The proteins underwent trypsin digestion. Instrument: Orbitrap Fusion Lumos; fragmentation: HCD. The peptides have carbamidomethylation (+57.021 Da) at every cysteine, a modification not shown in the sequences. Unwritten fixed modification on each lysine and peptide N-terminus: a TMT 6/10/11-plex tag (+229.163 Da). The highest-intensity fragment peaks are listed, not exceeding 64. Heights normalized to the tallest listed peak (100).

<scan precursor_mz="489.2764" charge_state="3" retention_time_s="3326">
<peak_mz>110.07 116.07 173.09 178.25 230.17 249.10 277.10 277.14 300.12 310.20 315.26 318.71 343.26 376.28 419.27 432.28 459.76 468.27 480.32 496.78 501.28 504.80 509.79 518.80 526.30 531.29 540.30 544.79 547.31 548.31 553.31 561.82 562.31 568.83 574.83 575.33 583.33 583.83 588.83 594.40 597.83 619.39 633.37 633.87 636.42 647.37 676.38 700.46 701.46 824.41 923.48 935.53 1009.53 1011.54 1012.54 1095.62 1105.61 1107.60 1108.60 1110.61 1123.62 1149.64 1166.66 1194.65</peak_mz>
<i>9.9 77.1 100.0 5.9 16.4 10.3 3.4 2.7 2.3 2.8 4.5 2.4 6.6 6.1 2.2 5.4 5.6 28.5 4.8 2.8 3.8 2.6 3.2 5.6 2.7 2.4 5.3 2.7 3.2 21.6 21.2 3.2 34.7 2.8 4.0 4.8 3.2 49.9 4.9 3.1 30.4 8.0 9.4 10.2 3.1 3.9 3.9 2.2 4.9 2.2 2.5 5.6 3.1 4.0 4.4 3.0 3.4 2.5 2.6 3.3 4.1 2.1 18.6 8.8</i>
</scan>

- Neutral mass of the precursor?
  That works out to 1464.807 Da: (m/z − 1.00728) × 3.

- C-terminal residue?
  P (proline).

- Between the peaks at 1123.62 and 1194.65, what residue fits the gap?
  The distance between the peaks is 71.03, which fits the residue mass of alanine (A), 71.04.

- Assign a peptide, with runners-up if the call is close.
  IHRPSDTSAVGP
ID confidence: 99%
Alternatives: nothing close

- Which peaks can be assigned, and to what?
  110.07 (immonium H), 116.07 (y1), 173.09 (y2), 230.17 (whole tag), 300.12 (internal PSD), 310.20 (b3-NH3^2), 315.26 (a1), 318.71 (b3^2), 343.26 (b1), 459.76 (b6-NH3^2), 468.27 (b6^2), 480.32 (b2), 509.79 (b7-H2O^2), 518.80 (b7^2), 553.31 (b8-H2O^2), 562.31 (b8^2), 588.83 (b9-H2O^2), 597.83 (b9^2), 619.39 (b3-NH3), 636.42 (b3), 647.37 (b10^2), 935.53 (b6), 1095.62 (a8), 1105.61 (b8-H2O), 1123.62 (b8), 1166.66 (a9), 1194.65 (b9)

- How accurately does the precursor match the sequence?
  Against the calculated m/z of 489.2702, the error is +12.7 ppm.